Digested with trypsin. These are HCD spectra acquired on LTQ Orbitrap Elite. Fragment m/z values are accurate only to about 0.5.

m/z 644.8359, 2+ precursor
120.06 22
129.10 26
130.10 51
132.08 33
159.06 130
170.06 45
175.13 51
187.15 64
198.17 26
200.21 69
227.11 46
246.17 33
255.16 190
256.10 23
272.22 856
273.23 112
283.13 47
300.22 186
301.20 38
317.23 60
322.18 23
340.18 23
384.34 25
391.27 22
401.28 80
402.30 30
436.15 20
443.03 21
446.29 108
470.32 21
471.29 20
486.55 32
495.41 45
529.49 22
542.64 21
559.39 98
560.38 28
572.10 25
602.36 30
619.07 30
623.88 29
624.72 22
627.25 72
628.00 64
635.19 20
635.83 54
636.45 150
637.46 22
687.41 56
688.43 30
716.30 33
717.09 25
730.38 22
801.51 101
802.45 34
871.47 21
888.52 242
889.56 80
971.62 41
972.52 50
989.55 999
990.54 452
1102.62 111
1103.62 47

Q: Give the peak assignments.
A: 175.13 y1 | 246.17 y2 | 272.22 a2 | 300.22 b2 | 317.23 y3 | 401.28 b3 | 402.30 b3 iso1 | 446.29 y4 | 470.32 b4-H2O | 495.41 y9++ | 559.39 y5 | 560.38 y5 iso1 | 602.36 b5 | 635.83 p-H2O++ | 687.41 y6 | 688.43 y6 iso1 | 730.38 b6 | 801.51 y7 | 802.45 y7 iso1 | 871.47 y8-NH3 | 888.52 y8 | 889.56 y8 iso1 | 971.62 y9-H2O | 989.55 y9 | 990.54 y9 iso1 | 1102.62 y10 | 1103.62 y10 iso1

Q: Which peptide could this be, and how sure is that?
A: WITSNQIEAAR
Certainty: 99%